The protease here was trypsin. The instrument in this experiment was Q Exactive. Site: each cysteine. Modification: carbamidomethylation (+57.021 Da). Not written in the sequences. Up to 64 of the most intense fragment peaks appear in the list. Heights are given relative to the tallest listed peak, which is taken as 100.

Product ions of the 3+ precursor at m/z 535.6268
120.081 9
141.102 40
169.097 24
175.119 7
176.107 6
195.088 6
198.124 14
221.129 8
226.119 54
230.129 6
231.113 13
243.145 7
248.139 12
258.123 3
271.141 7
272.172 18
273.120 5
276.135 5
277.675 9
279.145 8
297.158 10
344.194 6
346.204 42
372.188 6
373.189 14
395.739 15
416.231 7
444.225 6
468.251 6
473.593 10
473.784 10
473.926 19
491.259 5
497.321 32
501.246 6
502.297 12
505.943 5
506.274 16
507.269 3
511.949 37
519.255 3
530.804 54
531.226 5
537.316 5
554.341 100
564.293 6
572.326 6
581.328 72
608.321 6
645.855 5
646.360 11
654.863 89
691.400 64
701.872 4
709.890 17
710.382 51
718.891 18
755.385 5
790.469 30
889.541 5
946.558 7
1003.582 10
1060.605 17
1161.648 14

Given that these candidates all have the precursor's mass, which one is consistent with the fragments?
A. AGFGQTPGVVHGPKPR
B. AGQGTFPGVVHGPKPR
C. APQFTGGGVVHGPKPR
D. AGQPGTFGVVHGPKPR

C, namely APQFTGGGVVHGPKPR. For the b and y ions, the match counts are 13 for A, 13 for B, 23 for C and 12 for D.

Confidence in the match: confident
What each peak is:
120.08,immonium F
141.10,a2
169.10,b2
175.12,y1
195.09,int(HG)
198.12,int(PQ-CO)
226.12,int(PQ)
248.14,int(QF-CO)
271.14,int(GGGV)
272.17,y2
273.12,int(TGGG)
276.14,int(QF)
277.68,y5^2+
279.15,b3-H2O
297.16,b3
346.20,y6^2+
373.19,int(PQF)
395.74,y7^2+
416.23,a4
444.23,b4
473.78,y9^2+
497.32,y4
502.30,y10^2+
511.95,y15^3+
530.80,y11^2+
537.32,y5-NH3
554.34,y5
572.33,y12-H2O^2+
581.33,y12^2+
645.86,y13-H2O^2+
654.86,y13^2+
691.40,y6
709.89,y14-H2O^2+
710.38,y14-NH3^2+
718.89,y14^2+
790.47,y7
889.54,y8
946.56,y9
1003.58,y10
1060.61,y11
1161.65,y12